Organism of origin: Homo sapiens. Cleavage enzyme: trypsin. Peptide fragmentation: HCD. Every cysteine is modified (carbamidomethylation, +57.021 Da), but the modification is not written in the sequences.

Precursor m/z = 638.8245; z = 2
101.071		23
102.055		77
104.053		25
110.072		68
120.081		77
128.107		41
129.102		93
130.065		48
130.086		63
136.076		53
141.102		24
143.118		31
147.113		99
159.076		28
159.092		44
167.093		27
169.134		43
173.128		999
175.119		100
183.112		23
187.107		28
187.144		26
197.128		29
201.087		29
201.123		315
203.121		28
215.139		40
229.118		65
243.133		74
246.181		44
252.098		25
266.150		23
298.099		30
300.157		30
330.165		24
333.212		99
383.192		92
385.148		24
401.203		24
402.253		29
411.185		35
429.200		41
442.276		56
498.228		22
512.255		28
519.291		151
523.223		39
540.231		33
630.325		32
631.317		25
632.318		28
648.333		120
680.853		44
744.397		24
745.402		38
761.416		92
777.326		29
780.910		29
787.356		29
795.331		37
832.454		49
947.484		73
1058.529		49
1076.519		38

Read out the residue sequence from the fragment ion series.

The precursor ion at m/z 638.8245 carries charge 2+, so its neutral mass is 1275.634 Da.

Reading the y ions from the C-terminus, with water plus a proton (19.018) as the start:
y1 147.113: +128.095 = K
y2 246.181: +99.068 = V
y3 333.212: +87.031 = S
y4 519.291: +186.079 = W
y5 648.333: +129.042 = E
y6 761.416: +113.083 = L/I
y7 832.454: +71.038 = A
y8 947.484: +115.030 = possibly D
y9 1076.519: +129.035 = E
Last y ion to whole peptide (MH+): 200.12 = perhaps L/I + S, or T + V (order unknown)

b series, N-terminal residue first, counted from a proton (1.007):
b2 201.123: +200.116 = perhaps L/I + S, or T + V (order unknown)
b3 330.165: +129.042 = E

These singly charged ions give only part of the sequence: (200.116 Da)E(115.030 Da)ALEWSVK. I and L are not distinguished.

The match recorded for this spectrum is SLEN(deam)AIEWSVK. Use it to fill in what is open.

Gap 200.116 -> SL (200.116)
Gap 115.030 -> N(deam) (115.027)
Its calculated mass is 1275.635 Da, and the precursor gives 1275.634.

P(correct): 0.99
Annotated peaks: immonium E at 102.055, y1-H2O at 129.102, y1-NH3 at 130.086, y1 at 147.113, immonium W at 159.092, a2 at 173.128, b2-H2O at 183.112, internal-SV at 187.107, b2 at 201.123, internal-LE-CO at 215.139, internal-LE at 243.133, y2 at 246.181, internal-N(deam)AI at 300.157, b3 at 330.165, y3 at 333.212, internal-LEN(deam)A at 429.200, y4 at 519.291, y5-H2O at 630.325, y5 at 648.333, y6-NH3 at 744.397, y6 at 761.416, y7 at 832.454, y8 at 947.484, y9 at 1076.519